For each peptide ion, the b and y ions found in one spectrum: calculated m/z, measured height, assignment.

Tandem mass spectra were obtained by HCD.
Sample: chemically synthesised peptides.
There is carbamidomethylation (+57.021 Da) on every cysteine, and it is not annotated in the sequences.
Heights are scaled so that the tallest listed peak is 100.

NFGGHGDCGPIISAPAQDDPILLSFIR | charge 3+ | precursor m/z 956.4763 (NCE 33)
175.12 12 "y1"
262.12 6 "b2"
288.20 3 "y2"
435.27 9 "y3"
451.66 5 "b9(2+)"
500.19 24 "b10(2+)"
513.22 5 "b5"
522.30 24 "y4"
556.73 15 "b11(2+)"
613.27 4 "b12(2+)"
635.39 19 "y5"
656.79 5 "b13(2+)"
685.27 7 "b7"
742.91 34 "y13(2+)"
748.47 18 "y6"
778.43 7 "y14(2+)"
845.30 9 "b8"
861.56 6 "y7"
902.32 32 "b9"
958.61 100 "y8"
1073.64 20 "y9"
1112.46 40 "b11"
1188.66 28 "y10"
1225.54 13 "b12"
1312.57 9 "b13"
1316.72 15 "y11"
1383.61 21 "b14"
1387.76 14 "y12"
1484.81 80 "y13"
1555.85 7 "y14"
1642.88 10 "y15"

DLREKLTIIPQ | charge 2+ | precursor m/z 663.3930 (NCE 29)
147.08 5 "y1"
229.12 1 "b2"
244.13 100 "y2"
357.21 5 "y3"
378.22 1 "b6(2+)"
385.22 1 "b3"
428.75 1 "b7(2+)"
471.29 5 "y8(2+)"
485.29 6 "b8(2+)"
514.26 1 "b4"
541.83 7 "b9(2+)"
549.34 1 "y9(2+)"
590.36 3 "b10(2+)"
605.88 4 "y10(2+)"
642.36 1 "b5"
755.44 2 "b6"
856.49 1 "b7"
941.57 1 "y8"
969.57 9 "b8"
1082.66 50 "b9"

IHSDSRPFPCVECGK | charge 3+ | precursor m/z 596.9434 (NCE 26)
147.11 1 "y1"
204.13 2 "y2"
251.15 32 "b2"
338.18 2 "b3"
348.67 1 "b6(2+)"
364.16 4 "y3"
425.18 2 "y7(2+)"
453.21 3 "b4"
470.74 1 "b8(2+)"
493.21 1 "y4"
519.26 1 "b9(2+)"
547.24 1 "y9(2+)"
592.28 1 "y5"
599.28 1 "b10(2+)"
625.29 1 "y10(2+)"
648.81 1 "b11(2+)"
668.81 24 "y11(2+)"
696.34 1 "b6"
713.33 2 "b12(2+)"
726.32 7 "y12(2+)"
752.31 1 "y6"
769.84 100 "y13(2+)"
793.35 1 "b13(2+)"
821.86 1 "b14(2+)"
838.37 5 "y14(2+)"
849.36 2 "y7"
940.46 1 "b8"
1093.48 1 "y9"

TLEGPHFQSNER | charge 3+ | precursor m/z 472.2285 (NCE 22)
175.12 1 "y1"
215.14 17 "b2"
344.18 2 "b3"
390.69 1 "y6(2+)"
459.21 3 "y7(2+)"
505.24 2 "y4"
507.74 5 "y8(2+)"
536.25 22 "y9(2+)"
600.77 100 "y10(2+)"
633.30 2 "y5"
635.31 1 "b6"
657.32 13 "y11(2+)"
780.36 3 "y6"
782.38 1 "b7"
917.42 1 "y7"